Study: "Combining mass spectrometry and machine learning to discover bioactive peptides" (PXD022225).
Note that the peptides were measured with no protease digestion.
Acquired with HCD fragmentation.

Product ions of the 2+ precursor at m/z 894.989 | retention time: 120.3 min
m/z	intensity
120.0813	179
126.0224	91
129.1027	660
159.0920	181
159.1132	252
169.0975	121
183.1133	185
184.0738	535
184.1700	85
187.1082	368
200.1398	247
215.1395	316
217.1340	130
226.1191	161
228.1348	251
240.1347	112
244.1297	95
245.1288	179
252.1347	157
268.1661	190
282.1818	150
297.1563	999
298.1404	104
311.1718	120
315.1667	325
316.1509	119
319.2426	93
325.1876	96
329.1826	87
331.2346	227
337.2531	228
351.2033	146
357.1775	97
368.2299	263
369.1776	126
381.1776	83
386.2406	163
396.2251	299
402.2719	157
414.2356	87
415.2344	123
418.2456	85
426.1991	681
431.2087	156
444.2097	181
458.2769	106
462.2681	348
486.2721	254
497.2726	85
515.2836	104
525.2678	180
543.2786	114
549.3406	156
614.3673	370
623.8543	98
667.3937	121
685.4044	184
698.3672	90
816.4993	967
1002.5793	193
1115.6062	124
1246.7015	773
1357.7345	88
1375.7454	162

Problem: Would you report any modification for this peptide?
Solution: The answer is no.

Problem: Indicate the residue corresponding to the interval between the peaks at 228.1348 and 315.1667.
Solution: Taking the difference yields 87.0319, in agreement with serine (S), residue mass 87.0320.

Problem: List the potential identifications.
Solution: AGVSVEPFWPGLFAKAL, 99%

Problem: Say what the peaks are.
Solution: 120.0813: F immonium, 159.0920: W immonium, 200.1398: a3, 226.1191: GVS-H2O internal, 228.1348: b3, 244.1297: GVS internal, 268.1661: PGL internal, 297.1563: b4-H2O, 298.1404: SVE-H2O internal, 315.1667: b4, 316.1509: SVE internal, 331.2346: y3, 386.2406: a5, 396.2251: b5-H2O, 402.2719: y4, 414.2356: b5, 415.2344: PGLF internal, 418.2456: FAKA internal, 431.2087: PFW internal, 486.2721: PGLFA internal, 515.2836: a6, 525.2678: b6-H2O, 543.2786: b6, 549.3406: y5, 614.3673: PGLFAK internal, 623.8543: y11(2+), 698.3672: PFWPGL internal, 816.4993: y8, 1002.5793: y9, 1246.7015: y11, 1357.7345: y12-H2O, 1375.7454: y12

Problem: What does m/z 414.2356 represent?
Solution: m/z 414.2356, ion b5, the first 5 residues (AGVSV), charge 1+.

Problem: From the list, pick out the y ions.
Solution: y3, y4, y5, y8, y9, y11 and y12.

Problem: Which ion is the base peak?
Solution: You are looking at b4-H2O at m/z 297.1563, which corresponds to the first 4 residues (AGVS), charge 1+ after loss of water.

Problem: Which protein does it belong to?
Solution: Large ribosomal subunit protein P1 (Rplp1, P47955), residues 35 to 51.